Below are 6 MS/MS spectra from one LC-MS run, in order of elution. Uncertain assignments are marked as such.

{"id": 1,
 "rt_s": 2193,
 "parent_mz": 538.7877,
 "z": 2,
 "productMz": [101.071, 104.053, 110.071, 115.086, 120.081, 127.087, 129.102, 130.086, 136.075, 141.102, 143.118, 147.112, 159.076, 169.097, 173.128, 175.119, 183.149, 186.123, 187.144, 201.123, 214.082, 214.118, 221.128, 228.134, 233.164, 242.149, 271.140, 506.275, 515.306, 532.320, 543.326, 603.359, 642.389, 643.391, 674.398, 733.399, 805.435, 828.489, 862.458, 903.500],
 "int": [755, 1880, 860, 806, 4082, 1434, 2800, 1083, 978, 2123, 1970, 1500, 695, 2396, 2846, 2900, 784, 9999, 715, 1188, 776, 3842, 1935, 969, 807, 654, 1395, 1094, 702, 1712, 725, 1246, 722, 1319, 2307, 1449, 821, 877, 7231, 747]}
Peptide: NVGMAAPIFR isolated at M+1 - 0.99
Calculated mass: 1074.5644 Da
Intensity explained: 57%
Precursor neutral mass: 1075.561 Da (M+1 peak)
Identified fragments:
104.053 → M immonium
120.081 → F immonium
141.102 → int. AP-CO
169.097 → int. AP
175.119 → y1
186.123 → a2
214.118 → b2
271.140 → b3
532.320 → y4
603.359 → y5
674.398 → y6
805.435 → y7
862.458 → y8

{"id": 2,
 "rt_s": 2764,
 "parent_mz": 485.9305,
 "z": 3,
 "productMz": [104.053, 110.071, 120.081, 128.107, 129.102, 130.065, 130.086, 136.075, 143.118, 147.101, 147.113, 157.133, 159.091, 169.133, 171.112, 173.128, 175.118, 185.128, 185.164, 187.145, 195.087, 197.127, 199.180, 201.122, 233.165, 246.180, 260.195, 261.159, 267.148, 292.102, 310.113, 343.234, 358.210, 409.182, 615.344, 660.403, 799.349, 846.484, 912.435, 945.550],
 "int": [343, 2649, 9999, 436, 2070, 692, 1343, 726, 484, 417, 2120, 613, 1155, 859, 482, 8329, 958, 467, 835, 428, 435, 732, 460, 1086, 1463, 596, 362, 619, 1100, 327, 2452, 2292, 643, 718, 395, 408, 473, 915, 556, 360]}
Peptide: SLDGHVWGFLPVK isolated at M+1 - 0.99
Calculated mass: 1453.7718 Da
Intensity explained: 80%
Precursor neutral mass: 1454.770 Da (M+1 peak)
Identified fragments:
110.071 → H immonium
120.081 → F immonium
129.102 → y1-H2O
130.086 → y1-NH3
147.113 → y1
159.091 → W immonium
169.133 → int. PV-CO
173.128 → a2
195.087 → int. GH
197.127 → int. PV
201.122 → b2
233.165 → int. FL-CO
246.180 → y2
261.159 → int. FL
310.113 → int. DGH
343.234 → y3
358.210 → int. FLP
409.182 → int. DGHV
660.403 → y6
846.484 → y7
945.550 → y8

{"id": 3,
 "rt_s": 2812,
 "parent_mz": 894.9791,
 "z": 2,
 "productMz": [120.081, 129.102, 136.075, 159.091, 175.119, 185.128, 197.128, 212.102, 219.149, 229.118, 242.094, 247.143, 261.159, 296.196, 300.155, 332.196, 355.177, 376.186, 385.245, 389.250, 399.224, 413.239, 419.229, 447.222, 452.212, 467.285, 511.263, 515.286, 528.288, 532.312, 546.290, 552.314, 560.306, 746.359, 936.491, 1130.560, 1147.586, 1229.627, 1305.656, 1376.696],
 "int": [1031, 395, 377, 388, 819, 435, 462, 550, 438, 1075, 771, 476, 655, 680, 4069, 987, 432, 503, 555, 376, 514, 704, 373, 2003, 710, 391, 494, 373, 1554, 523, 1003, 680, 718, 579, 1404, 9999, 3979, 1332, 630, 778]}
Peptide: LDALFVPSSLSMPQQR - 0.90
Calculated mass: 1787.9240 Da
Intensity explained: 67%
Precursor neutral mass: 1787.944 Da
Identified fragments:
120.081 → F immonium
175.119 → y1
185.128 → int. AL
197.128 → int. VP
219.149 → int. FV-CO
229.118 → b2
247.143 → int. FV
261.159 → int. LF
300.155 → b3
332.196 → int. ALF
385.245 → a4
413.239 → b4
447.222 → int. DALF
511.263 → y4-NH3
528.288 → y4
532.312 → a5
560.306 → b5
746.359 → y6
1130.560 → y10
1229.627 → y11
1376.696 → y12

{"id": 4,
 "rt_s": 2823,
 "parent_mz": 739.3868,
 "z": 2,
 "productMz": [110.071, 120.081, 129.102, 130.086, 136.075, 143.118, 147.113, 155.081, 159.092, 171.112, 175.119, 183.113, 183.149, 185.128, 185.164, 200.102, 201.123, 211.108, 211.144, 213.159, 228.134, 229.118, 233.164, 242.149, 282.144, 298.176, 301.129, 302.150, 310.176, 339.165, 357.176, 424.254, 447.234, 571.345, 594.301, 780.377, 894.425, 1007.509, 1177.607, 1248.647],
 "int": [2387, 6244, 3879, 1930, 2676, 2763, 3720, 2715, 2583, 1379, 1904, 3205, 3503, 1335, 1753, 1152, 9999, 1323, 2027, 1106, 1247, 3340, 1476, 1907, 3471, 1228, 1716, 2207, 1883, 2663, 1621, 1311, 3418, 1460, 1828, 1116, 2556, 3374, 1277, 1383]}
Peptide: EVAGIINWFHYK isolated at M+1 - 0.99
Calculated mass: 1475.7561 Da
Intensity explained: 73%
Precursor neutral mass: 1476.759 Da (M+1 peak)
Identified fragments:
110.071 → H immonium
120.081 → F immonium
129.102 → y1-H2O
130.086 → y1-NH3
136.075 → Y immonium
143.118 → int. VA-CO
147.113 → y1
159.092 → W immonium
171.112 → int. VA
201.123 → a2
211.108 → b2-H2O
228.134 → int. IN
229.118 → b2
242.149 → int. AGI
282.144 → b3-H2O
301.129 → int. NW
310.176 → y2
339.165 → b4-H2O
357.176 → b4
447.234 → y3
594.301 → y4
780.377 → y5
894.425 → y6
1007.509 → y7
1177.607 → y9
1248.647 → y10

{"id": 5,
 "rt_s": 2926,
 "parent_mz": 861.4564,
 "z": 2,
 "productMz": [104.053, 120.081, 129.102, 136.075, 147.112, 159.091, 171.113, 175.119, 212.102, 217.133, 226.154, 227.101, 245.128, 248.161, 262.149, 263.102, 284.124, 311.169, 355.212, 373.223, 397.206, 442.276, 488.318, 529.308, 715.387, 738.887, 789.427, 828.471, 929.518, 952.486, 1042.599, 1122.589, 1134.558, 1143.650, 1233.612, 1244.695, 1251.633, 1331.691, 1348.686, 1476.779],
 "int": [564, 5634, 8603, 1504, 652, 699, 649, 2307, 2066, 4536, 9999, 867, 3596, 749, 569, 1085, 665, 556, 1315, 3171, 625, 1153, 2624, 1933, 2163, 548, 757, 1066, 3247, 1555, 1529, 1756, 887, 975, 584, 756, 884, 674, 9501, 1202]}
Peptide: FPKPEGIYWDLLSR isolated at M+1 - 0.99
Calculated mass: 1719.8984 Da
Intensity explained: 65%
Precursor neutral mass: 1720.898 Da (M+1 peak)
Identified fragments:
120.081 → F immonium
136.075 → Y immonium
159.091 → W immonium
171.113 → int. GI
175.119 → y1
217.133 → a2
226.154 → int. PK
227.101 → int. PE
245.128 → b2
262.149 → y2
284.124 → int. PEG
355.212 → b3-H2O
373.223 → b3
397.206 → int. PEGI
488.318 → y4
738.887 → y12++
789.427 → y6
952.486 → y7
1122.589 → y9
1251.633 → y10
1348.686 → y11
1476.779 → y12

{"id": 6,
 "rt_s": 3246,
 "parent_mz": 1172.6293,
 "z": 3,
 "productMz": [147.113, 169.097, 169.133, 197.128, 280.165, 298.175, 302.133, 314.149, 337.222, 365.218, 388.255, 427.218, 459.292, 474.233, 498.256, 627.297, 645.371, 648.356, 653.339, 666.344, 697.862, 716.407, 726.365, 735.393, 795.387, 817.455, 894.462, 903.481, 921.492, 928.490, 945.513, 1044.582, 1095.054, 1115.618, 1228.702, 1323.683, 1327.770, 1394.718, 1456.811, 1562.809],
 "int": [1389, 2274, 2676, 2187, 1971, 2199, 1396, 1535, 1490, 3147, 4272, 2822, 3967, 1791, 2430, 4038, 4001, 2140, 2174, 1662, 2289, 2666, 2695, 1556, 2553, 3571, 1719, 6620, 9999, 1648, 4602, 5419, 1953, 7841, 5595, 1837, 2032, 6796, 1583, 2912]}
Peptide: IFLHHSSVPFSAAPAPVTEAEVIAVQTAWAGAIK - 0.75
Precursor neutral mass: 3514.866 Da
Identified fragments:
147.113 → y1
169.097 → int. AP
169.133 → int. VP-CO
197.128 → int. VP
280.165 → int. PVT-H2O
298.175 → int. PVT
302.133 → int. TEA
365.218 → int. PAPV
388.255 → y4
427.218 → int. PVTE
459.292 → y5
474.233 → int. PFSAA
498.256 → int. PVTEA
627.297 → int. PVTEAE
645.371 → y6
648.356 → b5
653.339 → b12-H2O++
697.862 → b13++
716.407 → y7
735.393 → b6
817.455 → y8
903.481 → b8-H2O
921.492 → b8
928.490 → y9-NH3
945.513 → y9
1044.582 → y10
1095.054 → b21++
1115.618 → y11
1228.702 → y12
1323.683 → b12
1327.770 → y13
1394.718 → b13
1456.811 → y14
1562.809 → b15

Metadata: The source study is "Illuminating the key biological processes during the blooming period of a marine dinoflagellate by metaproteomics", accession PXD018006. The specimen is from Prorocentrum donghaiense. Recorded for this sample: material: cells (field phytoplankton); setting: coastal sea, dinoflagellate bloom area; extract: tryptic peptides, high-pH reversed-phase fraction. The enzyme used for digestion was trypsin. Precursors were fragmented using HCD; instrument: Q Exactive HF.